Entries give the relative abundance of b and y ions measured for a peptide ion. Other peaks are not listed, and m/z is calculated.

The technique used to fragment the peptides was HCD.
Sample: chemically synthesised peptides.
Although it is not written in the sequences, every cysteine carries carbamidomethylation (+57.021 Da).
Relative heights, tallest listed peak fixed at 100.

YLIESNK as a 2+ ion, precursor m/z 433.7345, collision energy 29
147.113|7 y1; 261.156|11 y2; 277.155|26 b2; 295.661|1 y5^2+; 348.188|38 y3;
477.230|31 y4; 590.314|100 y5; 703.398|28 y6

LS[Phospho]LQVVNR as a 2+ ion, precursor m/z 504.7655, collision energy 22
175.119|14 y1; 281.090|26 b2; 289.162|40 y2; 308.182|7 y5^2+; 364.724|13 y6^2+;
388.230|86 y3; 487.299|100 y4; 522.232|15 b4; 615.357|91 y5; 621.301|9 b5;
728.441|44 y6; 895.440|22 y7

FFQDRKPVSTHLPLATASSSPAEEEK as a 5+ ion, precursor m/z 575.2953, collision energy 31
147.113|13 y1; 276.155|10 y2; 295.144|4 b2; 351.669|78 y6^2+; 395.185|7 y7^2+;
405.198|6 y3; 448.567|2 b11^3+; 486.261|5 b12^3+; 518.612|15 b13^3+; 534.241|16 y4;
553.293|5 b9^2+; 556.307|28 b14^3+; 579.986|16 b15^3+; 605.278|32 y5; 613.669|15 b16^3+;
637.348|9 b17^3+; 666.358|6 b18^3+; 672.346|37 b11^2+; 695.369|1 b19^3+; 702.330|100 y6;
724.380|4 b20^3+; 728.888|66 b12^2+; 777.415|5 b13^2+; 789.362|15 y7; 822.426|6 b6;
833.957|13 b14^2+; 869.475|27 b15^2+; 876.395|7 y8; 919.999|11 b16^2+; 955.518|5 b17^2+;
1026.018|2 y20^2+

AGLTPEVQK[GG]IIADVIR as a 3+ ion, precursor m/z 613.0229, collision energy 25
175.119|1 y1; 242.150|9 b3; 288.203|1 y2; 343.198|23 b4; 343.713|3 y6^2+;
387.271|3 y3; 502.298|9 y4; 519.783|8 b9^2+; 521.324|4 y8^2+; 573.336|27 y5;
576.325|4 b10^2+; 585.354|2 y9^2+; 632.867|3 b11^2+; 634.888|3 y10^2+; 668.361|4 b7;
686.420|25 y6; 747.936|100 y12^2+; 796.420|5 b8; 798.459|30 y13^2+; 799.504|8 y7;
855.001|1 y14^2+; 883.512|3 y15^2+; 1038.558|3 b9; 1151.642|4 b10

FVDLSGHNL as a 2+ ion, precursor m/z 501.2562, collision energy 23
247.144|33 b2; 362.171|19 b3; 383.204|2 y3; 427.722|1 y8^2+; 435.709|2 b8^2+;
440.225|7 y4; 475.255|3 b4; 527.257|22 y5; 562.287|2 b5; 640.341|12 y6;
755.368|100 y7; 756.367|31 b7; 854.437|7 y8

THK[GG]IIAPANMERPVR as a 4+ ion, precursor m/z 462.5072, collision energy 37
175.119|20 y1; 239.114|22 b2; 264.174|5 y4^2+; 297.672|2 b4^2+; 354.214|4 b5^2+;
357.191|10 y9^3+; 371.240|13 y3; 394.216|2 y6^2+; 451.237|14 y7^2+; 481.252|14 b3;
486.756|35 y8^2+; 527.341|3 y4; 535.282|100 y9^2+; 570.801|28 y10^2+; 594.336|11 b4;
627.343|9 y11^2+; 683.885|4 y12^2+; 707.420|3 b5; 901.467|2 y7; 972.504|2 y8

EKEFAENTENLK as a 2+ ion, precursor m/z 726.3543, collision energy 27
147.113|24 y1; 258.145|28 b2; 260.197|14 y2; 374.240|24 y3; 387.187|62 b3;
503.282|10 y4; 534.256|17 b4; 596.759|3 b10^2+; 604.330|21 y5; 605.293|14 b5;
661.833|45 y11^2+; 718.373|59 y6; 734.336|10 b6; 847.416|62 y7; 918.453|86 y8;
1065.521|93 y9; 1078.469|3 b9; 1192.512|7 b10; 1194.564|100 y10; 1305.596|10 b11

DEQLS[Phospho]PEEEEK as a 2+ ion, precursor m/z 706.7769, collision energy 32
147.113|17 y1; 245.077|57 b2; 276.155|20 y2; 373.135|58 b3; 405.198|13 y3;
534.241|27 y4; 649.263|14 y10^2+; 663.283|10 y5; 760.336|100 y6; 927.334|32 y7;
1040.418|13 y8

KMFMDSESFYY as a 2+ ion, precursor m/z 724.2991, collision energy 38
182.081|100 y1; 260.143|6 b2; 345.145|40 y2; 407.211|14 b3; 538.252|12 b4;
653.279|24 b5; 740.311|11 b6; 869.353|18 b7; 956.385|27 b8; 1103.454|13 b9

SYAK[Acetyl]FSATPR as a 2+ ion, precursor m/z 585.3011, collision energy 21
175.119|1 y1; 251.103|33 b2; 272.172|37 y2; 322.140|17 b3; 373.219|26 y3;
424.735|14 y7^2+; 444.257|14 y4; 460.253|66 y8^2+; 492.245|42 b4; 531.289|57 y5;
541.785|8 y9^2+; 639.314|17 b5; 678.357|100 y6; 726.346|5 b6; 797.383|6 b7;
848.462|31 y7; 898.430|10 b8; 919.500|51 y8

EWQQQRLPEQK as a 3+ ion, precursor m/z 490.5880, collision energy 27
147.113|7 y1; 251.137|3 y4^2+; 275.171|11 y2; 316.129|2 b2; 385.730|18 y6^2+;
404.214|2 y3; 449.759|44 y7^2+; 501.267|43 y4; 513.788|100 y8^2+; 577.817|78 y9^2+;
614.351|4 y5; 670.857|7 y10^2+; 898.510|1 y7